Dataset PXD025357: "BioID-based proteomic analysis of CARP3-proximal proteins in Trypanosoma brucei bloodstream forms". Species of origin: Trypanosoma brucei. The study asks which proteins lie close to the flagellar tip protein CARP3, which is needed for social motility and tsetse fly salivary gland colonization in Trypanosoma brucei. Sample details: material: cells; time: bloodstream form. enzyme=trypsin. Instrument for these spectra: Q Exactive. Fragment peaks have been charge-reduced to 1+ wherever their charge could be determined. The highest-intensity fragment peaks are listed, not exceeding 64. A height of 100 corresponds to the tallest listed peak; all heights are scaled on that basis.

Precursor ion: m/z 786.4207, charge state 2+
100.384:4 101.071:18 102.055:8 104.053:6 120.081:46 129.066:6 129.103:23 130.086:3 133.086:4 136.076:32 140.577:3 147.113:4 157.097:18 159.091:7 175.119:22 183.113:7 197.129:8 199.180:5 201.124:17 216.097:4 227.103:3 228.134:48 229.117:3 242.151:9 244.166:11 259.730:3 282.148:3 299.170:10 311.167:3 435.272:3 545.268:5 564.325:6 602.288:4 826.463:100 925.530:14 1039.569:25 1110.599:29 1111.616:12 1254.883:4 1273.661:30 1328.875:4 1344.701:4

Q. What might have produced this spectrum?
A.
1. GVAAYANVPFFFIR (0.99)

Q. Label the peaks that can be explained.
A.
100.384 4 n/a
101.071 18 n/a
102.055 8 n/a
104.053 6 n/a
120.081 46 imm F
129.066 6 n/a
129.103 23 a2
130.086 3 n/a
133.086 4 n/a
136.076 32 imm Y
140.577 3 n/a
147.113 4 n/a
157.097 18 b2
159.091 7 n/a
175.119 22 y1
183.113 7 n/a
197.129 8 internal VP
199.180 5 n/a
201.124 17 n/a
216.097 4 n/a
227.103 3 n/a
228.134 48 b3
229.117 3 n/a
242.151 9 internal VAA
244.166 11 n/a
259.730 3 n/a
282.148 3 n/a
299.170 10 b4
311.167 3 n/a
435.272 3 y3
545.268 5 n/a
564.325 6 y4-H2O
602.288 4 n/a
826.463 100 y6
925.530 14 y7
1039.569 25 y8
1110.599 29 y9
1111.616 12 n/a
1254.883 4 n/a
1273.661 30 y10
1328.875 4 n/a
1344.701 4 y11